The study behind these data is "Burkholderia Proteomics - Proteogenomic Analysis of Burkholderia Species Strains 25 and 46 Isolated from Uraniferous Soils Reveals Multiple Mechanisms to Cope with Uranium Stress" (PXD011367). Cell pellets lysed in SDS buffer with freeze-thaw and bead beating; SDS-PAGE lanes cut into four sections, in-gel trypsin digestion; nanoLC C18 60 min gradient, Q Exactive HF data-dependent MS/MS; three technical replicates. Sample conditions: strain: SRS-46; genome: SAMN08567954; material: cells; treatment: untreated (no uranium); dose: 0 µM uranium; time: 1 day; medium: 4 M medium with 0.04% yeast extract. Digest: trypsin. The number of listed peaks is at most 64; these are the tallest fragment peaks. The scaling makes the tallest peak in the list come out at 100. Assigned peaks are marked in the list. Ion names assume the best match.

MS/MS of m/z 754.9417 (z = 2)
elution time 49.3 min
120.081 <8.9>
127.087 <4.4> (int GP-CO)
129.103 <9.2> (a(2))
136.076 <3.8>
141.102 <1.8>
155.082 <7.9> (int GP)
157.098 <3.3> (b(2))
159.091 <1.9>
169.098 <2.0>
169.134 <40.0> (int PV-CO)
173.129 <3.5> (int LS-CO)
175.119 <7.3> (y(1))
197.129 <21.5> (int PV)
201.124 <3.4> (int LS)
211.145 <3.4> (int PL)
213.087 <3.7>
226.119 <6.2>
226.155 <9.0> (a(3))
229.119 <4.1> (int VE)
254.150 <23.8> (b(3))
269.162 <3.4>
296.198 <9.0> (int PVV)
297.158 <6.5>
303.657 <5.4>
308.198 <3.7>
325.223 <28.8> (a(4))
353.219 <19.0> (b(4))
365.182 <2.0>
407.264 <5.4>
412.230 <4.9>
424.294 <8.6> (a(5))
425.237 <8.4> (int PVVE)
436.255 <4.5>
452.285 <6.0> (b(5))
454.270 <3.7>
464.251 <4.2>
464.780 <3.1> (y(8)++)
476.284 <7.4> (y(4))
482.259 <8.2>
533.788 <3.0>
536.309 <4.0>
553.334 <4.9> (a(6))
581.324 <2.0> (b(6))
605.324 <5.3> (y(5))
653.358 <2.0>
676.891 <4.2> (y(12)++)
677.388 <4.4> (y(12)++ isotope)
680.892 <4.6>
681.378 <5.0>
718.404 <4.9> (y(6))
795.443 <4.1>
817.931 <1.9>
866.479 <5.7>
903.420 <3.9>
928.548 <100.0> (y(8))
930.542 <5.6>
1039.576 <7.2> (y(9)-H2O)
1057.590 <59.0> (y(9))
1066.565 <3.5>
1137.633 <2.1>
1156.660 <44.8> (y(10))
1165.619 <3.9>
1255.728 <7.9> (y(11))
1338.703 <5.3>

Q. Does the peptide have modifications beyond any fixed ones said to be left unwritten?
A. Modifications to report: none.

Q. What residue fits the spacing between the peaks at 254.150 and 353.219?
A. The residue matching the gap of 99.069 is valine (V), residue mass 99.068.

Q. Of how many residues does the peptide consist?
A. It contains 14 residues.

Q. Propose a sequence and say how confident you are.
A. VGPVVEPLLETLSR (confidence 0.99)